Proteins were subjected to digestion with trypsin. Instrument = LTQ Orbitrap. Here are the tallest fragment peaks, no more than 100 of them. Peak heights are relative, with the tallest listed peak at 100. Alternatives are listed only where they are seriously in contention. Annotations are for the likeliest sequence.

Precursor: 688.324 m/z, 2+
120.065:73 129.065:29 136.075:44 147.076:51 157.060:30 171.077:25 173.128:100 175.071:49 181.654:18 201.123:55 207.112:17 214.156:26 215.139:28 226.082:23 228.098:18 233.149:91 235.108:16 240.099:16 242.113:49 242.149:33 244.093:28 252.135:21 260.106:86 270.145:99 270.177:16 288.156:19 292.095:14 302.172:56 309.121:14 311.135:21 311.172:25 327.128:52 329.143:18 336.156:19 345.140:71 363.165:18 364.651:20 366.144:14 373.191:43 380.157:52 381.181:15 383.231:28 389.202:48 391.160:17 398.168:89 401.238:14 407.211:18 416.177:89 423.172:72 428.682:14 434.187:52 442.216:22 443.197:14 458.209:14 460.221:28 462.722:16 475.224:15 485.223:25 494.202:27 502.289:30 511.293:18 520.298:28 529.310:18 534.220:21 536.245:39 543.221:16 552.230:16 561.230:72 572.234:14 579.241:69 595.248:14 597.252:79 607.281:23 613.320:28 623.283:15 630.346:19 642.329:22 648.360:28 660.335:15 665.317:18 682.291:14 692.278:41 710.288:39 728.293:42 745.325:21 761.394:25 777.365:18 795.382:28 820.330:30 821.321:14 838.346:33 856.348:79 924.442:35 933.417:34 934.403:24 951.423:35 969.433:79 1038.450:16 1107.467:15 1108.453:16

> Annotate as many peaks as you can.
120.065 is y1, 233.149 is y2, 407.211 is y4, 520.298 is y5, 648.360 is y6, 175.071 is b2, 434.187 is b5, 597.252 is b6, 728.293 is b7, 856.348 is b8, 969.433 is b9, 215.139 is y2-H2O, 302.172 is y3-H2O, 389.202 is y4-H2O, 502.289 is y5-H2O, 630.346 is y6-H2O, 924.442 is y8-H2O, 157.060 is b2-H2O, 244.093 is b3-H2O, 345.140 is b4-H2O, 416.177 is b5-H2O, 579.241 is b6-H2O, 710.288 is b7-H2O, 838.346 is b8-H2O, 951.423 is b9-H2O, 1038.450 is b10-H2O, 147.076 is a2, 173.128 is internal LS-CO, 201.123 is internal LS, 207.112 is internal AY-CO, 214.156 is internal QL-CO, 235.108 is internal AY, 242.149 is internal QL, 260.106 is internal MQ, 270.145 is internal LSS-H2O, 288.156 is internal LSS, 336.156 is internal TAY, 373.191 is internal MQL, 401.238 is internal LSSL, 423.172 is internal YMQ, 460.221 is internal MQLS, 494.202 is internal AYMQ, 136.075 is Y immonium

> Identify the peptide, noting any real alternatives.
1. SSSTAYMQLSSLT	99%

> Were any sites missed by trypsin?
Zero missed sites.

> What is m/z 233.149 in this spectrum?
The peak at m/z 233.149 is the ion y2, which here means the last 2 residues (LT), charge 1+.

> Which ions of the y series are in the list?
y1, y2, y4, y5 and y6.